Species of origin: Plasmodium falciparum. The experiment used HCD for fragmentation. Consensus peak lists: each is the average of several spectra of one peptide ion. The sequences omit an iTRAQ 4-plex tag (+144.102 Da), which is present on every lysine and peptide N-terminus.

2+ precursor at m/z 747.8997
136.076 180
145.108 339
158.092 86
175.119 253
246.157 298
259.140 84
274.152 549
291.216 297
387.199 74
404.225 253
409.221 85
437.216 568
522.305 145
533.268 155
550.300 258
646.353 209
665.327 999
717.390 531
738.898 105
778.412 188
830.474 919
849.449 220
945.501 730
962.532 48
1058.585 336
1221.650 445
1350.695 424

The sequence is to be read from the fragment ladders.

In neutral form, the 2+ precursor at m/z 747.8997 has a mass of 1493.785 Da.

y-ion ladder, read starting at the C-terminus, from H2O plus a proton (19.018):
y1 175.119: +156.101 = R
y3 404.225: +229.106 = a gap that could be Q + T
y4 533.268: +129.043 = E
y5 646.353: +113.085 = L/I
y6 717.390: +71.037 = A
y7 830.474: +113.084 = L/I
y8 945.501: +115.027 = D
y9 1058.585: +113.084 = L/I
y10 1221.650: +163.065 = Y
Interval from the last y ion to the full peptide (MH+): 273.14 = E with the terminal +144.10

b ladder (N-terminus first), start = proton (1.007):
b1 274.152: +273.145 = E with the terminal +144.10
b2 437.216: +163.064 = Y
b3 550.300: +113.084 = L/I
b4 665.327: +115.027 = D
b5 778.412: +113.085 = L/I
b6 849.449: +71.037 = A
b7 962.532: +113.083 = L/I

Together the steps give EYLDLALE<gap 229.106>R, with each open stretch written as its mass. Mass does not tell L from I, so L stands for either.

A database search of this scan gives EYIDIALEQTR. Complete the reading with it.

229.106 Da is QT, whose residues add up to 229.106.
Calculated mass 1493.785 Da; observed 1493.785 Da.

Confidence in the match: very strong
Peak identities:
665.327,b4
830.474,y7
945.501,y8
437.216,b2
274.152,b1
717.390,y6
1221.650,y10
145.108,tag ion
1058.585,y9
246.157,a1
550.300,b3
404.225,y3
175.119,y1
849.449,b6
646.353,y5
778.412,b5
136.076,imm Y
533.268,y4
522.305,a3
738.898,prec-18^2+
158.092,y1-17
409.221,a2
259.140,y2-17
387.199,y3-17
962.532,b7